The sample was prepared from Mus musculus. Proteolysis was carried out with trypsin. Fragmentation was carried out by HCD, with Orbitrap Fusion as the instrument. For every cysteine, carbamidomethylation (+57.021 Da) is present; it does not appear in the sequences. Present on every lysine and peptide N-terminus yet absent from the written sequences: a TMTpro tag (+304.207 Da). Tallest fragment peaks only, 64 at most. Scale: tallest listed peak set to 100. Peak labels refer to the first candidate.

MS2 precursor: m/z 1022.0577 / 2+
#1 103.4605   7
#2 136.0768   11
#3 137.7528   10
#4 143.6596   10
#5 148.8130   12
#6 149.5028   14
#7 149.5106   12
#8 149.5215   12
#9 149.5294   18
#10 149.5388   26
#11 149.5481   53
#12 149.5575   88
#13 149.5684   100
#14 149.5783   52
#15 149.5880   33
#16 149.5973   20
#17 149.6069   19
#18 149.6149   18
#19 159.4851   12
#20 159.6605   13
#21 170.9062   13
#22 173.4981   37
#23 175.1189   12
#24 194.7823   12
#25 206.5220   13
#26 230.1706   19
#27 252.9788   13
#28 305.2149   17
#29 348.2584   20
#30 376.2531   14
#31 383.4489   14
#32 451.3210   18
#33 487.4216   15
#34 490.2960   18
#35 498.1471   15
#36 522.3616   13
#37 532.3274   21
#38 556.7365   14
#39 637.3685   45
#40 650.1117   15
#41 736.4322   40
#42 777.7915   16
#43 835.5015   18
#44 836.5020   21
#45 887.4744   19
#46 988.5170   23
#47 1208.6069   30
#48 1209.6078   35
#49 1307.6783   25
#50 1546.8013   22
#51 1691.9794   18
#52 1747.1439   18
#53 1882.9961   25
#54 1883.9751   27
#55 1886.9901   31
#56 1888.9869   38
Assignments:
175.1189  y1+
532.3274  y4+
887.4744  y8+
988.5170  y9+
1208.6069  y11+
1307.6783  y12+
376.2531  b1+
490.2960  b3+
637.3685  b4+
736.4322  b5+
835.5015  b6+
348.2584  a1+
136.0768  imm(Y)
305.2149  tag ion
1209.6078  y11+ isotope
Shortlist:
1) AGGFVVGYTPSGNPIFR (confident, 99%)
PTMs: only the fixed ones | Formula: C89[13C]7H144N22[15N]2O25 | Mass error: +4.8 ppm | Matched intensity: 27% | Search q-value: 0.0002 | Protein match: Exportin-5 (Xpo5, Q924C1) | Protein positions: 746-762 | Protein's organism: Mus musculus | Neutral mass: 2042.101 Da | Residues the ladder does not order: G7-Y8, P10-N13, P14-F16